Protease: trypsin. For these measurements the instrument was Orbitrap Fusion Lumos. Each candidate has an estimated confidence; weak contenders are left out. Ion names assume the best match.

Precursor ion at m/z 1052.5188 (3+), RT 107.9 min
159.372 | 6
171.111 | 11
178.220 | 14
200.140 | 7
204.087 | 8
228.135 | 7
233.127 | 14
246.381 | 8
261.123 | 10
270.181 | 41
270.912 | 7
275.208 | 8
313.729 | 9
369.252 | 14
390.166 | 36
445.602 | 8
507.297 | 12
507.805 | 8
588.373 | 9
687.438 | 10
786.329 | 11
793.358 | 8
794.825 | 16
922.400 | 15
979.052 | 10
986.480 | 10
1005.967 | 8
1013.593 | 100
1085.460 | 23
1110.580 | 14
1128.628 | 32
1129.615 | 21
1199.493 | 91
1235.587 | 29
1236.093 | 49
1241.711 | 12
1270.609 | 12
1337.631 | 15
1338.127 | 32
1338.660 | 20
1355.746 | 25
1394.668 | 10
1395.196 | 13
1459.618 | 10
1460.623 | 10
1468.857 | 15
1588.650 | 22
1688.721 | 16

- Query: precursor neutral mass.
  First m/z − 1.00728, then × 3: 3154.535 Da.

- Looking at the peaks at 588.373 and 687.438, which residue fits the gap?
  The difference is 99.065, which corresponds to valine (V), residue mass 99.068.

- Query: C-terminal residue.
  Residue: lysine (K).

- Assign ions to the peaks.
  275.208 y2
588.373 y5
687.438 y6
1013.593 y10
507.297 y10^2
1128.628 y11
1241.711 y12
1355.746 y13
1468.857 y14
979.052 y18^2
793.358 b6
922.400 b7
1085.460 b8
1199.493 b9
1459.618 b11
1588.650 b12
794.825 b12^2
786.329 b12-NH3^2
1005.967 b16-NH3^2
171.111 internal VA
200.140 internal LN-CO
228.135 internal LN
233.127 internal PY-CO
261.123 internal PY
390.166 internal PYE
1460.623 b11 13C

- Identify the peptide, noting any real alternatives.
  1. TDREYQEYNPYEVLNLDPGATVAEIKK [high, 99%]

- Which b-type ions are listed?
  b6, b7, b8, b9, b11 and b12.